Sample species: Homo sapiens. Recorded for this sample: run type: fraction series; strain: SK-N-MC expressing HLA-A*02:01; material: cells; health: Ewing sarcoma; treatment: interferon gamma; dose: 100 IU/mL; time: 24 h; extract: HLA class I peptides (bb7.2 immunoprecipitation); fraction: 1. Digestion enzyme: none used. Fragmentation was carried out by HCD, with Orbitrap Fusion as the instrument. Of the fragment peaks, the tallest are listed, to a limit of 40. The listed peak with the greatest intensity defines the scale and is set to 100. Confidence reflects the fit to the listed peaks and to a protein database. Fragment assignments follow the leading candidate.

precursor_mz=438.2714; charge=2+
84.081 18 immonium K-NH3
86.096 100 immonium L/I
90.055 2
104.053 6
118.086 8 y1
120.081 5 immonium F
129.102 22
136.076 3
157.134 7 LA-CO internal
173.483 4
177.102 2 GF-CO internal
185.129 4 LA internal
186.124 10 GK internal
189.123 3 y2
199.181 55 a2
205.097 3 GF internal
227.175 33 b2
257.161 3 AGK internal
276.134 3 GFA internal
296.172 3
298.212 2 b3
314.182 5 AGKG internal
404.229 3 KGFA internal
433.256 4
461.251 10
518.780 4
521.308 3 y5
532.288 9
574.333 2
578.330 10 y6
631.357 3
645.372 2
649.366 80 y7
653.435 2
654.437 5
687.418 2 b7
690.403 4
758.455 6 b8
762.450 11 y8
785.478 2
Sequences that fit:
1. LLAGKGFAV (confidence 99%)
Molecular formula: C42H70N10O10
Theoretical neutral mass: 874.5276 Da
Bond coverage: 6 of 8
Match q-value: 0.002